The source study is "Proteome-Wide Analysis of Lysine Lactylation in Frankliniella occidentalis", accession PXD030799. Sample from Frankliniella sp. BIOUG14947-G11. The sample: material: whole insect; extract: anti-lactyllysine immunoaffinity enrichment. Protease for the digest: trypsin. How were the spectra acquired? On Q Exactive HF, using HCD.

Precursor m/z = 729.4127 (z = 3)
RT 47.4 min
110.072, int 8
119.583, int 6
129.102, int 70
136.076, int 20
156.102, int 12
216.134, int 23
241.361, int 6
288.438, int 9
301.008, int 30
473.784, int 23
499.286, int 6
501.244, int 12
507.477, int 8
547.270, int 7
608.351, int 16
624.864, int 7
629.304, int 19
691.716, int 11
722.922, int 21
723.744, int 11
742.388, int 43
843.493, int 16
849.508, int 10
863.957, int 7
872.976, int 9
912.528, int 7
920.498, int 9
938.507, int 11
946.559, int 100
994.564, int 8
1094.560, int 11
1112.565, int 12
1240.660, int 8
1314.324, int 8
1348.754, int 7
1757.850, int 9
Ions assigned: 849.508 is y6, 946.559 is y7, 473.784 is y7(2+), 624.864 is y10(2+), 722.922 is y12(2+), 843.493 is y14(2+), 608.351 is y15(3+), 691.716 is y17(3+), 501.244 is b4, 629.304 is b5, 742.388 is b6, 938.507 is b8, 1112.565 is b10, 1240.660 is b11, 863.957 is b15(2+), 129.102 is y1-H2O, 920.498 is b8-H2O, 1094.560 is b10-H2O, 723.744 is precursor-NH3(3+), 216.134 is internal-SK, 499.286 is internal-PVSSK, 110.072 is imm. H, 136.076 is imm. Y
ID: LSYHQLPVSSKPFEIK(lac)LK, probability 40%